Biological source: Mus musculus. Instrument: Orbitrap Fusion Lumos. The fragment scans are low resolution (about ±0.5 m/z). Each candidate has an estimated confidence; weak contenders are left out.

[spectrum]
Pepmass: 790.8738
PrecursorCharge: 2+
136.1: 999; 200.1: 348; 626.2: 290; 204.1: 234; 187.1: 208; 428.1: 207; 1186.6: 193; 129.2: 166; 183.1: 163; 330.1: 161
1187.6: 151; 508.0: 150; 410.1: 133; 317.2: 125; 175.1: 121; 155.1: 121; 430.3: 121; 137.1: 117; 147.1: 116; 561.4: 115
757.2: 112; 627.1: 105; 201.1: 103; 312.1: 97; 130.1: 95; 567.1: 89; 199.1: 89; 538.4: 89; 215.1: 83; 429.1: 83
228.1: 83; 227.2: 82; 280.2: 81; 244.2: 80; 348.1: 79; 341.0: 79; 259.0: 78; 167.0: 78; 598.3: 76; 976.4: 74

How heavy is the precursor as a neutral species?
It is 1579.733 Da, since (m/z − 1.00728) × 2 gives that value.

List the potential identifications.
NLPS(ph)LGDNEMLIGK (prob. 0.99)

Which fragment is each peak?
[(129.2, "y(1)-H2O"), (147.1, "y(1)"), (187.1, "y(2)-NH3"), (200.1, "a(2)"), (204.1, "y(2)"), (228.1, "b(2)"), (317.2, "y(3)"), (430.3, "y(4)"), (561.4, "y(5)"), (976.4, "y(9)")]

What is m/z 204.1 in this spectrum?
Ion: y(2). m/z: 204.1. Corresponds to the last 2 residues (GK), charge 1+.

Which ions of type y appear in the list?
y1, y2, y3, y4, y5 and y9.

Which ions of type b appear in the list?
b2.

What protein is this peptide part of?
Solute carrier family 7 member 14 (Slc7a14, Q8BXR1), residues 485 to 498.